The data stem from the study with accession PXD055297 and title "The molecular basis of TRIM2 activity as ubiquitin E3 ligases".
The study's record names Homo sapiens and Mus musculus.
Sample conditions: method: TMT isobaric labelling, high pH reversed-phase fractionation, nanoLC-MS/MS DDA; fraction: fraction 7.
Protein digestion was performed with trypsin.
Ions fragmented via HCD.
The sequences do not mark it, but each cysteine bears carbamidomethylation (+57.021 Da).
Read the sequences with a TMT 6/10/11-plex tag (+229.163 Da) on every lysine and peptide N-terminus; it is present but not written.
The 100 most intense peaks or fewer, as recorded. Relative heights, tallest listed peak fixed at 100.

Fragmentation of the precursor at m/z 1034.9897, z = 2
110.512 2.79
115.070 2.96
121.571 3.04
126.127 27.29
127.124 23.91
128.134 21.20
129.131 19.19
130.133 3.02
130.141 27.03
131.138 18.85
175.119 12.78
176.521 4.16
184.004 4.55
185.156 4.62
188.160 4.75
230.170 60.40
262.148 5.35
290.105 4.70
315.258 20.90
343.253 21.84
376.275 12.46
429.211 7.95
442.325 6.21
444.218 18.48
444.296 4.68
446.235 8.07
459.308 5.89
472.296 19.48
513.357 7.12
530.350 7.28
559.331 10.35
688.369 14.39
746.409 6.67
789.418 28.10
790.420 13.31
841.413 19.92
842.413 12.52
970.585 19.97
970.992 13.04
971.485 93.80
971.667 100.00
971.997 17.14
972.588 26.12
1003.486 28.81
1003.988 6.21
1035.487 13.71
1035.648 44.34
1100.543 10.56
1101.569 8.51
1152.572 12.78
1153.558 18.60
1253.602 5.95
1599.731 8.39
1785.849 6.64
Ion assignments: 175.119 -> y1 +R; 262.148 -> y2 +S; 446.235 -> y4 +PS; 343.253 -> b1 +I; 472.296 -> b2 +E; 559.331 -> b3 +S; 688.369 -> b4 +E; 789.418 -> b5 +T; 429.211 -> y4-NH3; 315.258 -> a1; 230.170 -> intact tag; 126.127 -> reporter; 127.124 -> reporter; 128.134 -> reporter; 129.131 -> reporter; 130.133 -> reporter; 130.141 -> reporter; 131.138 -> reporter; 790.420 -> b5 13C
Matches:
* IESETPVDM[Oxidation]AASM[Oxidation]PSSR 0.99
Modifications: oxidation on M9 and oxidation on M13
Theoretical neutral mass: 2067.9656 Da
Error: -0.3 ppm
Backbone bonds with an ion: 8 of 16
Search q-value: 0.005
Organism: Mus musculus